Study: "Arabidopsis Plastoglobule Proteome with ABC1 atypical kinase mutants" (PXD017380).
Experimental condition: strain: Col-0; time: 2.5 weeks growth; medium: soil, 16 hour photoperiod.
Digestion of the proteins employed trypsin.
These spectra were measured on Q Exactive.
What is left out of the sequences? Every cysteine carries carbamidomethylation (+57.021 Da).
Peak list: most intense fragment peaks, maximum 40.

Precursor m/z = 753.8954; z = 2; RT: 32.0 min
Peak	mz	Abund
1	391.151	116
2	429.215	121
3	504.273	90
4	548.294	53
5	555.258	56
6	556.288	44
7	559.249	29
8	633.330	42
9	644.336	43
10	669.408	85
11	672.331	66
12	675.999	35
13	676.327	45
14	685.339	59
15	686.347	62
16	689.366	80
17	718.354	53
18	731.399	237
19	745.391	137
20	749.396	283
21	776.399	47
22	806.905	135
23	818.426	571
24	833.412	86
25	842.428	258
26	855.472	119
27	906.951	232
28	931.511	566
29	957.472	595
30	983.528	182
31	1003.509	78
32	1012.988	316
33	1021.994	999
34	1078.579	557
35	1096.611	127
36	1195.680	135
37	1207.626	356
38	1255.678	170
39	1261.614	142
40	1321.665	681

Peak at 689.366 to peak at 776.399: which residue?
Observed difference: 87.033. Matching residue: serine (S). Residue mass: 87.032.

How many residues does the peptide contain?
14 amino acid residues.

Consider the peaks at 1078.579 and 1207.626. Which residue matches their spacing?
Gap: 129.047 | Match: glutamate (E) | Residue mass: 129.043

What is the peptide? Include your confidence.
* GKNEFLSGVAEEVK, probability 99%

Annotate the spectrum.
{"b(4)": 429.215, "y(4)": 504.273, "b(5)-NH3": 559.249, "b(6)-NH3": 672.331, "b(6)": 689.366, "y(7)": 731.399, "p-NH3^2+": 745.391, "b(7)": 776.399, "y(8)": 818.426, "b(8)": 833.412, "y(9)": 931.511, "b(10)": 1003.509, "y(10)": 1078.579, "y(11)": 1207.626, "b(12)": 1261.614, "y(12)": 1321.665}

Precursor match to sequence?
The calculated value is m/z 753.8936, and the resulting error is +2.4 ppm.

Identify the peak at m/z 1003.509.
m/z: 1003.509 | Ion: b(10) | Description: the first 10 residues (GKNEFLSGVA), charge 1+